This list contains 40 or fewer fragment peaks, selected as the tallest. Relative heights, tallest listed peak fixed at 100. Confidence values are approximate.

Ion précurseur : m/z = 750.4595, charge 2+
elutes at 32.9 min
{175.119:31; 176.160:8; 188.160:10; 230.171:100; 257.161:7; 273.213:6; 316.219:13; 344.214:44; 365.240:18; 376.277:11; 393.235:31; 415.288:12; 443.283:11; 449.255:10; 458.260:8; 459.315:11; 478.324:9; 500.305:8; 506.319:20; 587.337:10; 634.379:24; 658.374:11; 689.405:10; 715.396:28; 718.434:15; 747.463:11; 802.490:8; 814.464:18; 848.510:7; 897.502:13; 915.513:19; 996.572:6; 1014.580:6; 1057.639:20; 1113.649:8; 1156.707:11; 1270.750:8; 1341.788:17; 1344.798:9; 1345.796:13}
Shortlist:
* (+229.16)-NVGSAGVTVVIVR	99%
Formula: C63[13C]4H119N18[15N]O19 | Calculated mass: 1498.9034 Da | Precursor error: +0.7 ppm | Intensity explained: 59% | Bond coverage: 11 of 12 | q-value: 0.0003 | Observed mass: 1498.904 Da
Fragment annotation: [(230.171, "tag ion"), (344.214, "b(1)"), (175.119, "y(1)"), (715.396, "b(6)"), (1057.639, "y(11)"), (915.513, "b(8)"), (814.464, "b(7)"), (897.502, "b(8)-H2O"), (316.219, "a(1)"), (415.288, "a(2)"), (1156.707, "y(12)"), (658.374, "b(5)"), (443.283, "b(2)"), (587.337, "b(4)"), (1113.649, "b(10)"), (500.305, "b(3)"), (257.161, "y(2)-NH3"), (1014.580, "b(9)"), (996.572, "b(9)-H2O")]

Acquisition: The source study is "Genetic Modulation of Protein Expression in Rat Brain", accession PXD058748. The biological source of the sample is Rattus norvegicus. Sample conditions: material: whole brain. Protease: trypsin. Tandem mass spectra were obtained on Orbitrap Fusion by means of HCD fragmentation.